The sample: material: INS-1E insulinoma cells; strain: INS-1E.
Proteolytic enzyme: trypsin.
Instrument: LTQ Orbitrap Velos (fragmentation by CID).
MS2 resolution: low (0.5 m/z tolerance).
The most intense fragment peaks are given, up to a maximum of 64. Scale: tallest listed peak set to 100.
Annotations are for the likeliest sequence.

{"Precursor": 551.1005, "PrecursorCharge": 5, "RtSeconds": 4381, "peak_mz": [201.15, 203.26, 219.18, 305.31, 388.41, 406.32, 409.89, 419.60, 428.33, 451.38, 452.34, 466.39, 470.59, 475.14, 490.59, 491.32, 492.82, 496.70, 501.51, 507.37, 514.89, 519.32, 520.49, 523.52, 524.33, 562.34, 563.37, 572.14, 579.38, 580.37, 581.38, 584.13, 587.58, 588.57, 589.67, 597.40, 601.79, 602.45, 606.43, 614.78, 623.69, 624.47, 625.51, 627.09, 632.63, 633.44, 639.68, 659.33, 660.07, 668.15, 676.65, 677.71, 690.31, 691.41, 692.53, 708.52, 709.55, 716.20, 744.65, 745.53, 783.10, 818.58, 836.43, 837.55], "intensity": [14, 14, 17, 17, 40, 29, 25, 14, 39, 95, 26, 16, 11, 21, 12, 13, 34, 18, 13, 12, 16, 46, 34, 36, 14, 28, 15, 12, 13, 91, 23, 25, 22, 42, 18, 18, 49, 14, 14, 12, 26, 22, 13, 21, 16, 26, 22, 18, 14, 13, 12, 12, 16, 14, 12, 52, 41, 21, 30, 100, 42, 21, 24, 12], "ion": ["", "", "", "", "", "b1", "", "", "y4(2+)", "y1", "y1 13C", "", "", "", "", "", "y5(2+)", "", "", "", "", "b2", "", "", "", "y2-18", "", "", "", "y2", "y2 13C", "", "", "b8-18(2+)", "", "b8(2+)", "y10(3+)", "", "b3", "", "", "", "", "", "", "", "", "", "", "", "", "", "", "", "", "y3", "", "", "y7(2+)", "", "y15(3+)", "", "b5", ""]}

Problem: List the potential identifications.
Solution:
1. (+304.21)-TLSDDLDEAAK(+304.21)EFQEK(+304.21) (confident)

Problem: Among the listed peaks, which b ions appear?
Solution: b1, b2, b3, b5 and b8.

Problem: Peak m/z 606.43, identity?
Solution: The annotation at m/z 606.43 is b3, which stands for the first 3 residues (TLS), charge 1+.